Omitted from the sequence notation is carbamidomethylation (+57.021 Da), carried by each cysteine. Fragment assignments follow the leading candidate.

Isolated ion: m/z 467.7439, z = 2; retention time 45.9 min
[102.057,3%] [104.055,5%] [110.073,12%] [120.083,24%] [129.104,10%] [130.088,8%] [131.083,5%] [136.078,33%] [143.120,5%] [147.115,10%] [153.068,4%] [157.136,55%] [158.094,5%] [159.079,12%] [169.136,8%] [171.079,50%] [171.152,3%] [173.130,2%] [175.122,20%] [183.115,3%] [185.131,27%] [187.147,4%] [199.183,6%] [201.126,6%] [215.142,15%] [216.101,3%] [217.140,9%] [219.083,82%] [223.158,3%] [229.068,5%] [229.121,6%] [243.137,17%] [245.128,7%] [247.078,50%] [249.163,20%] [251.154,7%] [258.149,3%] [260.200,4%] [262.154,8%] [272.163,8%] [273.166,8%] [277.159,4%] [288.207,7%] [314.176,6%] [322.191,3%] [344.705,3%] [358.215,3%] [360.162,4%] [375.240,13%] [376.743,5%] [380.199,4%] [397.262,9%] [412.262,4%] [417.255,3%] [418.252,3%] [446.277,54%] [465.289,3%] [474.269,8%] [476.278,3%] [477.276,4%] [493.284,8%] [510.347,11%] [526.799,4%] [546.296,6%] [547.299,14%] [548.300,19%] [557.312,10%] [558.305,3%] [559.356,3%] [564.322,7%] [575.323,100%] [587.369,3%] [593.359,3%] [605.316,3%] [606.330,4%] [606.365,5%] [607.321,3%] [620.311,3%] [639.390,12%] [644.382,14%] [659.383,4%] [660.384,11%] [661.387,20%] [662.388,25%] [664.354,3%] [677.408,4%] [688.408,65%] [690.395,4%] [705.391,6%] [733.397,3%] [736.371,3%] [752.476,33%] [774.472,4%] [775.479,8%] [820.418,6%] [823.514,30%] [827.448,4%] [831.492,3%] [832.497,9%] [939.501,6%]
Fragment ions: 175.122 -> y_1 +R; 262.154 -> y_2 +S; 375.240 -> y_3 +L; 446.277 -> y_4 +A; 575.323 -> y_5 +E; 688.408 -> y_6 +I; 344.705 -> y_6++; 247.078 -> b_2 +DM; 360.162 -> b_3 +I; 158.094 -> y_1-NH3; 245.128 -> y_2-NH3; 358.215 -> y_3-NH3; 557.312 -> y_5-H2O; 229.068 -> b_2-H2O; 219.083 -> a_2; 272.163 -> ALS internal; 314.176 -> IEA internal; 102.057 -> E immonium; 104.055 -> M immonium
Match: DMIEALSR, near certain, 99%
Modified residues: none; Molecular formula: C38H67N11O14S; Monoisotopic mass: 933.4590 Da; Mass error: +15.3 ppm; Matched intensity: 37%; Bonds covered: 6 of 7; Protein: Tex family protein (RAK27_02240, A0AAW9K2F2); Species: Carnobacterium maltaromaticum; Order not fixed by the main ion series: D1-M2

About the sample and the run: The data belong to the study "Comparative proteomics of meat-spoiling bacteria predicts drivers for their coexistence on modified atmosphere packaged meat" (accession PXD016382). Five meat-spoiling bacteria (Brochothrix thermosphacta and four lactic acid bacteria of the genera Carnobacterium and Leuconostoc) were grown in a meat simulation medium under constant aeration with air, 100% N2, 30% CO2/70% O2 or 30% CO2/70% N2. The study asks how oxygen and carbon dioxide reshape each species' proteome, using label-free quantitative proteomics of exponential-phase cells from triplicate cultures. The sample: material: bacterial cells; medium: meat simulation medium; time: exponential growth phase. Peptides were generated by digestion with trypsin. Setup: Q Exactive HF-X, HCD.